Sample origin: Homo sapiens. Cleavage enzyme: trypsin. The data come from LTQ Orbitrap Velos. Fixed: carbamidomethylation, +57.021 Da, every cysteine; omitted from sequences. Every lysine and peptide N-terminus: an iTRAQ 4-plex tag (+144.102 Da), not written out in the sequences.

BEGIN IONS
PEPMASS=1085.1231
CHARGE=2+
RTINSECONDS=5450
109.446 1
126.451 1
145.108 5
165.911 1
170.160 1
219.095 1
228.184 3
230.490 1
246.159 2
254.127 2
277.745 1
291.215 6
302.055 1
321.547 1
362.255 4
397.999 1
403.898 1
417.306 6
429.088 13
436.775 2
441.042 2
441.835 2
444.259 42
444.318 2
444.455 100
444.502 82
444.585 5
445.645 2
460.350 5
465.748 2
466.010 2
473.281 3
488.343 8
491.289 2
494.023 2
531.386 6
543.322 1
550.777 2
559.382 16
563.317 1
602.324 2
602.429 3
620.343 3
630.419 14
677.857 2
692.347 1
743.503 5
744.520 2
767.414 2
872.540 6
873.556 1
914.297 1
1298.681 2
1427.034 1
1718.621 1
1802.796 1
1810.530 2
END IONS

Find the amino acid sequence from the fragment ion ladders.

Precursor m/z 1085.1231 at 2+ works out to 2168.232 Da neutral mass.

The y series goes from the C-terminus, and its starting value is water plus a proton (19.018):
y1 291.215: +272.197 = K(+144.10)
y2 362.255: +71.040 = A
y3 491.289: +129.034 = E
y4 620.343: +129.054 = E
y5 767.414: +147.071 = F
What is left from the last y ion to MH+: 1401.82 = a stretch that the mass alone does not identify

Take a proton (1.007) as the start and read the b series from the N-terminus:
b1 417.306: +416.299 = K(+144.10) with the terminal +144.10
b2 488.343: +71.037 = A
b3 559.382: +71.039 = A
b4 630.419: +71.037 = A
b5 743.503: +113.084 = L/I
b6 872.540: +129.037 = E

The complement of y 767.414 lies 530.29 from b 872.540: a stretch that the mass alone does not identify

These singly charged ions give only part of the sequence: KAAALE[gap 530.29]FEEAK. Any L could be I.

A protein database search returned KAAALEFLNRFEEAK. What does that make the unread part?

530.29: FLNR, 530.297 by calculation
Calculated mass 2168.232 Da; observed 2168.232 Da.

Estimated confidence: 0.99
Assigned peaks: 145.108 -> cleaved tag, 291.215 -> y1, 362.255 -> y2, 417.306 -> b1, 460.350 -> a2, 473.281 -> y3-H2O, 488.343 -> b2, 491.289 -> y3, 531.386 -> a3, 559.382 -> b3, 602.324 -> y4-H2O, 602.429 -> a4, 620.343 -> y4, 630.419 -> b4, 743.503 -> b5, 744.520 -> b5 13C, 767.414 -> y5, 872.540 -> b6, 873.556 -> b6 13C